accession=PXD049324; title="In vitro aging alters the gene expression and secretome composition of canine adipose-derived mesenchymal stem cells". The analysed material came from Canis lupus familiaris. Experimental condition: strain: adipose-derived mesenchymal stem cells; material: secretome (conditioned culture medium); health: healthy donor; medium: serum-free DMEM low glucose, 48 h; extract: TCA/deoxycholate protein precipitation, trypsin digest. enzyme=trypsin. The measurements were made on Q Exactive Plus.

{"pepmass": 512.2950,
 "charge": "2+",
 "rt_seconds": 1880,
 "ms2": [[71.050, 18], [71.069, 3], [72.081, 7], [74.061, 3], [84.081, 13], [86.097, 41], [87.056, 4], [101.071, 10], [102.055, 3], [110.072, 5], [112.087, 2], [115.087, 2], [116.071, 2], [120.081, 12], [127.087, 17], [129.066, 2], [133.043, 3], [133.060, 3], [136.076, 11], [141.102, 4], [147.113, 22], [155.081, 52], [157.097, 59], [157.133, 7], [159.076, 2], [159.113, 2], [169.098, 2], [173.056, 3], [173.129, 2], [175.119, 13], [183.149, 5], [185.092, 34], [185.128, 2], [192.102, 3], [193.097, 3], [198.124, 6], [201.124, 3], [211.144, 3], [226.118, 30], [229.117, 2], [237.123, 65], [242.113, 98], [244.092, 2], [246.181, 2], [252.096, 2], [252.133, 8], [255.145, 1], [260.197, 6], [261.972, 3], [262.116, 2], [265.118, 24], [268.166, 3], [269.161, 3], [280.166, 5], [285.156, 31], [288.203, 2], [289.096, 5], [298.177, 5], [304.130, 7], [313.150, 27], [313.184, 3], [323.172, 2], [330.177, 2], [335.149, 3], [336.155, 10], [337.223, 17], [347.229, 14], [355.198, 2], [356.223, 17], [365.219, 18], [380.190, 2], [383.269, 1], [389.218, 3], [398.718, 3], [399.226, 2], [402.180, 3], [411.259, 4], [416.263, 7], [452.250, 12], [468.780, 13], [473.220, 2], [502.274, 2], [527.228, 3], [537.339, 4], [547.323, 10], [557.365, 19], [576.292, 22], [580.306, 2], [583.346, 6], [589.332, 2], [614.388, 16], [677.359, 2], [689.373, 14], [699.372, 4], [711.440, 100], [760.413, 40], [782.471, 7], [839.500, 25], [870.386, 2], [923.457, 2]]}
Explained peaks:
mz,ion
84.08,Imm-K-NH3
86.10,Imm-L/I
101.07,int GA-CO
127.09,int PG-CO
129.07,int GA
141.10,int AP-CO
147.11,y1
155.08,int PG
157.10,a2
169.10,int AP
173.13,int LS-CO
183.15,int PL-CO
185.09,b2
201.12,int LS
211.14,int PL
226.12,int PGA
242.11,b3
252.13,int PGP
260.20,y2
268.17,int GPL
280.17,int PLS-H2O
285.16,a4
298.18,int PLS
313.15,b4
323.17,int PGAP
347.23,y3
355.20,int GPLS
356.22,y7++
365.22,int PGPL
380.19,int PGAPG
411.26,int PLSL
452.25,int PGPLS
468.78,y10++
557.37,y5
614.39,y6
677.36,b8
711.44,y7
782.47,y8
839.50,y9
Peptide: SPGAPGPLSLK
Assignment confidence: very high, 99%
Alternatives: none in contention
Modified residues: none
Chemical formula: C46H78N12O14
Theoretical neutral mass: 1022.5760 Da
Precursor mass error: -0.6 ppm
Bonds covered: 9 of 10
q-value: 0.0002
Protein match: Zyxin (ZYX, A0A8C0Q2X9)
Protein positions: 489-499
Protein's organism: Canis lupus
Measured neutral mass: 1022.575 Da
Stretches of unproven order: P7-L8